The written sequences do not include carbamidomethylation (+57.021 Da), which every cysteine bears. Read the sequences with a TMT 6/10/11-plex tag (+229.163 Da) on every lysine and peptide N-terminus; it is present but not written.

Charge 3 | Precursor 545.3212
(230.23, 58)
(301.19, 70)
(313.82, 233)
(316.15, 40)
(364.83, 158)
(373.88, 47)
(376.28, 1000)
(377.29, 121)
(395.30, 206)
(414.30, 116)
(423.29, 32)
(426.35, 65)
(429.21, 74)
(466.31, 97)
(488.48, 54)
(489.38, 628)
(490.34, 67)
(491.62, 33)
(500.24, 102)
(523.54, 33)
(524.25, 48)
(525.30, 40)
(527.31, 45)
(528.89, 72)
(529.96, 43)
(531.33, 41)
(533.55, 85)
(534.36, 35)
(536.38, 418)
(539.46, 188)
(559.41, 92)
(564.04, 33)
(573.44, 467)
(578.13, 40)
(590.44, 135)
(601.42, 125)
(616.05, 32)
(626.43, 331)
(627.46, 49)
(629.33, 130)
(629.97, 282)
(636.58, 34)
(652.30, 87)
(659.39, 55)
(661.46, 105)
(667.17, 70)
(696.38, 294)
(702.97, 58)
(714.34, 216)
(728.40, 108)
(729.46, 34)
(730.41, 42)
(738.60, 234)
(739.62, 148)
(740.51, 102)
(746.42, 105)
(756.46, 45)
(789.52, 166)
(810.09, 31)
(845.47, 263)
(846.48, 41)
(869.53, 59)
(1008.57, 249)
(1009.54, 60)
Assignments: 313.82 [y3 2+], 364.83 [b5-H2O 2+], 373.88 [b5 2+], 376.28 [y1], 395.30 [y4 2+], 423.29 [b6 2+], 488.48 [y6 2+], 489.38 [y2], 490.34 [y2 iso1], 531.33 [b3], 539.46 [prec-H2O 3+], 573.44 [b8 2+], 626.43 [y3], 627.46 [y3 iso1], 629.33 [y9 2+], 659.39 [b4], 728.40 [b5-H2O], 729.46 [b5-H2O iso1], 746.42 [b5], 789.52 [y4], 845.47 [b6], 846.48 [b6 iso1], 1008.57 [b7], 1009.54 [b7 iso1]
Suggested sequence: FPGQSVYHIK
Confidence in the match: 99%
Elemental formula: C72[13C]8H122N16[15N]2O18
Precursor mass error: +1.5 ppm
Bond coverage: 8 of 9
Observed mass: 1632.942 Da
Residues the ladder does not order: P2-G3

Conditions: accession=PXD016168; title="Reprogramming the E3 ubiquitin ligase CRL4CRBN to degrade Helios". Derived from Homo sapiens. Recorded for this sample: run type: fraction series; strain: Jurkat; material: cells; health: T-cell acute lymphoblastic leukemia cell line; time: 4 hours; tmt channels: vehicle (DMSO) x3, ALV1 1 µM, ALV2 1 µM; fraction: 7. Enzyme: trypsin. Instrument = Orbitrap Fusion Lumos; fragmentation = CID. Expect fragment mass errors of up to 0.5 m/z.